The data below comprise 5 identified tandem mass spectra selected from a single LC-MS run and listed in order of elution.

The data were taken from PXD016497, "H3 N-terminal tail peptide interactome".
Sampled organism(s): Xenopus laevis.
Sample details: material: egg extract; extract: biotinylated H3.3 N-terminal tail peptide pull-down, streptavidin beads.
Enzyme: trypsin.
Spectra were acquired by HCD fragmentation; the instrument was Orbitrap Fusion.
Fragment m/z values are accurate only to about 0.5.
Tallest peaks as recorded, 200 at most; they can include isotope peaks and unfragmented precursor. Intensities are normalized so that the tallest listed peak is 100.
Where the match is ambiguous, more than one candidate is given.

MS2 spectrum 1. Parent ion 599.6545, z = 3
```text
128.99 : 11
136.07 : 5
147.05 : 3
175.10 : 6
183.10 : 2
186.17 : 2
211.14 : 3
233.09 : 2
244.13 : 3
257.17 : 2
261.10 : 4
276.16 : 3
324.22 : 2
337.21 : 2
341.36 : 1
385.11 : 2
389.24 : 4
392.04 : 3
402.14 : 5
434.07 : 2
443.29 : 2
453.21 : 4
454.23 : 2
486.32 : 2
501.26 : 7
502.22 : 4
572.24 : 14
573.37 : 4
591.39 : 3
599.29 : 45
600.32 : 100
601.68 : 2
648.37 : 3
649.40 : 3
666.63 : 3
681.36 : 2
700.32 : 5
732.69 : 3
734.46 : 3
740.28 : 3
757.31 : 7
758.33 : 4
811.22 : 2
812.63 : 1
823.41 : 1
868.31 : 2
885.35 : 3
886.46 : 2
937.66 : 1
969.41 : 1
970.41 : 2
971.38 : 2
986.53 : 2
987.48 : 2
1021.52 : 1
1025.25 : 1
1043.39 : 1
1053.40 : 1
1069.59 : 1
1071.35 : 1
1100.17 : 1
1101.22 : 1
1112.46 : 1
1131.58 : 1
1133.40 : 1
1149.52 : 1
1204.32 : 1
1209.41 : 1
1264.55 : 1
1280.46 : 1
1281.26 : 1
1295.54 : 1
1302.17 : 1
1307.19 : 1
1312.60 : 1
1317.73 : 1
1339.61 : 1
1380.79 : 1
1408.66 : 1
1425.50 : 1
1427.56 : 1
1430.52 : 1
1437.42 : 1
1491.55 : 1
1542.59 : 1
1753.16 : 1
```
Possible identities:
1. KKPYMYTQGQAVLNR, probability 99%
Ion assignments: y1 at 175.10, y3 at 402.14, y4 at 501.26, y5 at 572.24, y6 at 700.32, y7 at 757.31, y8 at 885.35, y8²⁺ at 443.29, y9 at 986.53, y10 at 1149.52, y11 at 1280.46, b2 at 257.17, b2²⁺ at 128.99, b5 at 648.37, b6 at 811.22, y3-NH3 at 385.11, y7-NH3 at 740.28, y9-NH3 at 969.41, y10-H2O at 1131.58, b3-NH3 at 337.21, imm Y at 136.07, y5+i at 573.37, y7+i at 758.33, y11+i at 1281.26

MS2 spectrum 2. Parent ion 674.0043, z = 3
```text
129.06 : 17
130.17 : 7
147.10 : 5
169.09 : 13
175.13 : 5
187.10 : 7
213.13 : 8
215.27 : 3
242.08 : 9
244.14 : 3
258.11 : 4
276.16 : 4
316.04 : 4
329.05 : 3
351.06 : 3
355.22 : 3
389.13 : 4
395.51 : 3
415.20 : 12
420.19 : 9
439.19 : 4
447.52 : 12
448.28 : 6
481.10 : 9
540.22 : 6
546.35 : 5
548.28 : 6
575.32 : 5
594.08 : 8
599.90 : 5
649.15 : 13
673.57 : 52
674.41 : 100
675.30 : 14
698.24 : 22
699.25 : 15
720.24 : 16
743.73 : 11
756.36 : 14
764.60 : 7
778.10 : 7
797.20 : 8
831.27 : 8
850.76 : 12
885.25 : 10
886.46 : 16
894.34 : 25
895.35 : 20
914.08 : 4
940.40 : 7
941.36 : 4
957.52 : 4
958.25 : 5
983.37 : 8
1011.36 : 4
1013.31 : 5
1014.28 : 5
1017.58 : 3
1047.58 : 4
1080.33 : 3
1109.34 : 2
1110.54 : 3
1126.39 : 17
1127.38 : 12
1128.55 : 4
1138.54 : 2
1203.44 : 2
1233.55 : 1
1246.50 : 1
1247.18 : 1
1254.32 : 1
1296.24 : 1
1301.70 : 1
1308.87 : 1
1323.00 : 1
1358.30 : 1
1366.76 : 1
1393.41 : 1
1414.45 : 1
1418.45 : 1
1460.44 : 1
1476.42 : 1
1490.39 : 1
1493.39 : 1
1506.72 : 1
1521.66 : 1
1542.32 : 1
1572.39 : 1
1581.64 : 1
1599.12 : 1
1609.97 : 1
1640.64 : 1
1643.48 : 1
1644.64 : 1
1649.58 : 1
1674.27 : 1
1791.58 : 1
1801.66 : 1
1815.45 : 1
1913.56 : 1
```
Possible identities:
1. IQLRDEGQADPVGTTYEK, probability 99%
Ion assignments: y1 at 147.10, y2 at 276.16, y3 at 439.19, y4 at 540.22, y6 at 698.24, y7 at 797.20, y8 at 894.34, y10 at 1080.33, b2 at 242.08, b3 at 355.22, b8 at 940.40, b9 at 1011.36, b10 at 1126.39, b15 at 1581.64, y1-H2O at 129.06, y2-H2O at 258.11, b8+i at 941.36, b10+i at 1127.38

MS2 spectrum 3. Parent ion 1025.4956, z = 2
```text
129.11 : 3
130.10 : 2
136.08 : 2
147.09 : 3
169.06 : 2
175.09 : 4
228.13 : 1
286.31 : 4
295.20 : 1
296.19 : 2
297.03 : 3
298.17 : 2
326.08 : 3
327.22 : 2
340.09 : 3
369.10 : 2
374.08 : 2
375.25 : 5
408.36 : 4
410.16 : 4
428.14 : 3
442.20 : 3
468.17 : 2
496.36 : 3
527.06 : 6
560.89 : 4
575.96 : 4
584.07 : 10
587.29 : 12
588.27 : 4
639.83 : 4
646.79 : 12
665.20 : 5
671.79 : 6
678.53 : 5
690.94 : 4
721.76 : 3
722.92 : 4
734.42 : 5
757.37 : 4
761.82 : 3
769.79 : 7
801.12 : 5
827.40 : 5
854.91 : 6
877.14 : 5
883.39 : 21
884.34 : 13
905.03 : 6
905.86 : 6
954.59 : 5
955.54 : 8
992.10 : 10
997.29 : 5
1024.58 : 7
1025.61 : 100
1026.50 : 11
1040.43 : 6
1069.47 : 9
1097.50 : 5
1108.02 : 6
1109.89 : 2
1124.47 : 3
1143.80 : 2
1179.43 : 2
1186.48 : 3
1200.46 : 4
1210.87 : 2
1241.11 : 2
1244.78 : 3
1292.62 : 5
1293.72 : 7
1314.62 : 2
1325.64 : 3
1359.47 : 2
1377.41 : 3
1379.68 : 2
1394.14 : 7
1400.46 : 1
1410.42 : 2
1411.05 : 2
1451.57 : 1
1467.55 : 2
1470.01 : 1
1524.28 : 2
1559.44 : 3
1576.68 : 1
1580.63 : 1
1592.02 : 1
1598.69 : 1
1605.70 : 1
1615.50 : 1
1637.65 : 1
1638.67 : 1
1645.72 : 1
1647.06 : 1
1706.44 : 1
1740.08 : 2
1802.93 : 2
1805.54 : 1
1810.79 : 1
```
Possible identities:
1. (pyro)-QDDAGGGSSPVGGVPAKPDISR, probability 98%
Ion assignments: y1 at 175.09, y3 at 375.25, y5 at 587.29, y8 at 883.39, y13 at 1292.62, y13²⁺ at 646.79, y14 at 1379.68, y17 at 1580.63, y18 at 1637.65, y19²⁺ at 854.91, b6 at 527.06, b7 at 584.07, a5 at 442.20, y5+i at 588.27, y8+i at 884.34

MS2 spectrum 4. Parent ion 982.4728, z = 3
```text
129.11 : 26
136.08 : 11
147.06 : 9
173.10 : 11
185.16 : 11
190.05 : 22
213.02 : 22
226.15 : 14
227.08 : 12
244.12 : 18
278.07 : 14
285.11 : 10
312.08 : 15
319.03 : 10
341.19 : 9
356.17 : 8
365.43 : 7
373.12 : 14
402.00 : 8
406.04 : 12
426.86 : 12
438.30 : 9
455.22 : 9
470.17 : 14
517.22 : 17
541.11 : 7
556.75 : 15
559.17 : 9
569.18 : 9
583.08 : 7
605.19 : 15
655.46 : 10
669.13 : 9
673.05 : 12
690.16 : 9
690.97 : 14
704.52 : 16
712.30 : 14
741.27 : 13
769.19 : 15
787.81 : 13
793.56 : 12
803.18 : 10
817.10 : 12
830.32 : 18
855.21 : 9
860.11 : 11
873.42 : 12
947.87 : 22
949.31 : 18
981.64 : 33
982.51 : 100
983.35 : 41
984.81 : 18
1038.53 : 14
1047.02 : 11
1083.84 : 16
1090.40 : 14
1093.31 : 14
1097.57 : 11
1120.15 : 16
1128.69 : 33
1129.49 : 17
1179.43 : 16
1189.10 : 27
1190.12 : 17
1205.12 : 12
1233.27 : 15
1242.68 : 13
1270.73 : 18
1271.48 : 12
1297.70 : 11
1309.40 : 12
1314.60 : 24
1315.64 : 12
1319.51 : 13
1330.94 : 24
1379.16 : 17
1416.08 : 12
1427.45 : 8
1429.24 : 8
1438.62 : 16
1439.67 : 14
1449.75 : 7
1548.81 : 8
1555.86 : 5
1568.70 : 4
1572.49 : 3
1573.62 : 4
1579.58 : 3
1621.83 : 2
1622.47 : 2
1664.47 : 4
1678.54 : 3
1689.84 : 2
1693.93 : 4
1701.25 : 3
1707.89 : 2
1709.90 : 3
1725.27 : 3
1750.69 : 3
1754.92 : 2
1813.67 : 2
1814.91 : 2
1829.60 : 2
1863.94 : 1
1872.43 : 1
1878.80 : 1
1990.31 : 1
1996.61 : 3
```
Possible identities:
1. (ac)-M(ox)ESGQVAEFRPVELGGQELPKPDDMK, probability 90%
Ion assignments: y1 at 147.06, y2 at 278.07, y5 at 605.19, y7 at 830.32, y12 at 1314.60, y13 at 1427.45, y19²⁺ at 1093.31, y20²⁺ at 1128.69, y23²⁺ at 1270.73, y25²⁺ at 1379.16, b1 at 190.05, b2 at 319.03, b3 at 406.04, b6 at 690.16, b16²⁺ at 873.42, y1-H2O at 129.11, y12+i at 1315.64

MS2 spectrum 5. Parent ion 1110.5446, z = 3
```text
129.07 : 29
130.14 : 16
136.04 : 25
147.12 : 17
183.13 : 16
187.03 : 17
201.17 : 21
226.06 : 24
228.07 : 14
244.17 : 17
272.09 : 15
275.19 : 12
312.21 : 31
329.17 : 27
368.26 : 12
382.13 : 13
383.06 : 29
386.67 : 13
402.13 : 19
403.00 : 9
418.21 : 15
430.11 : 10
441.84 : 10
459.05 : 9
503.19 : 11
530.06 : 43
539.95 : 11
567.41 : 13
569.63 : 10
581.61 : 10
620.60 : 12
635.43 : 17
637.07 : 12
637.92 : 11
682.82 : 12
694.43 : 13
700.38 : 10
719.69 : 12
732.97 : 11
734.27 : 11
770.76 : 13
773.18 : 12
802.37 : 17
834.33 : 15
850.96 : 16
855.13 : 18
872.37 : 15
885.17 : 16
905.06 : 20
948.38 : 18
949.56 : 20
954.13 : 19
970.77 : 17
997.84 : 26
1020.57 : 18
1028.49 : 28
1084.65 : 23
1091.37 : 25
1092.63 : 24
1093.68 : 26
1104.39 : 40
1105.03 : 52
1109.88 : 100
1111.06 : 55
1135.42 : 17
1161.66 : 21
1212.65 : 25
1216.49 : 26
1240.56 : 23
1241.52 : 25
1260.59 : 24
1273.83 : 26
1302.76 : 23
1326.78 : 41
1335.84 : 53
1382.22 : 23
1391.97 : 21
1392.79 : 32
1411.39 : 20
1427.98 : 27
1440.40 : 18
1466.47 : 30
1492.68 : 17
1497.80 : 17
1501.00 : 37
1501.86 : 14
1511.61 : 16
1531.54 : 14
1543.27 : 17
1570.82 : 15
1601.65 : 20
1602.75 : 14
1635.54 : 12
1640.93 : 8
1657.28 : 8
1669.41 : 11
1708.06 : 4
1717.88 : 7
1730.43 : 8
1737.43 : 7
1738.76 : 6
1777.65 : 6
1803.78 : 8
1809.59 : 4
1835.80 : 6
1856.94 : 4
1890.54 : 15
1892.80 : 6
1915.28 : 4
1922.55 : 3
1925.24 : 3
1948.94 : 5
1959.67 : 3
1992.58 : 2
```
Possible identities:
1. QAEAFLNNQEYVLAHTEMPNNLEAAEAAIK, probability 90%
Ion assignments: y1 at 147.12, y4 at 402.13, y8 at 802.37, y12 at 1240.56, y16 at 1738.76, y24²⁺ at 1335.84, b3 at 329.17, y1-H2O at 129.07, b4-H2O at 382.13, y27²⁺ or y14 at 1501.00, y15 or y29²⁺ at 1601.65, imm Y at 136.04